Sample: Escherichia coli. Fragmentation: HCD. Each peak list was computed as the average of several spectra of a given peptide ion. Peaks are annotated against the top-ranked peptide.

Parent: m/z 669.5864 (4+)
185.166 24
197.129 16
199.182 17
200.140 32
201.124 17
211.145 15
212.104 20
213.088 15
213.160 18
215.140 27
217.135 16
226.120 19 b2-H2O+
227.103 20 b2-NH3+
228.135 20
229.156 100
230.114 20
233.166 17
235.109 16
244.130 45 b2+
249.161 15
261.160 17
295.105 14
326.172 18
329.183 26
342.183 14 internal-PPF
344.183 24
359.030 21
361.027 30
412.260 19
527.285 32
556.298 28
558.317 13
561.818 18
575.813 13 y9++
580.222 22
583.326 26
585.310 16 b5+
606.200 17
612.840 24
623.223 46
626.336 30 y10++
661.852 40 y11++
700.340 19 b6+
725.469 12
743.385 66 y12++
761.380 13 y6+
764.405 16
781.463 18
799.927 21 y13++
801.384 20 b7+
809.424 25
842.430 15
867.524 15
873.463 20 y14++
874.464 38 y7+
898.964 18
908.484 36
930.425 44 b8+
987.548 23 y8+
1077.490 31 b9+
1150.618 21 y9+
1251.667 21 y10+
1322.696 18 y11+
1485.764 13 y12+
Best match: KDPPFDTEFIYATYILERAEEK
Probability: 99%
Competing matches: none close
Mods: none
Species: Escherichia coli
Order taken from the database: K1-D2, P3-F5, E17-K22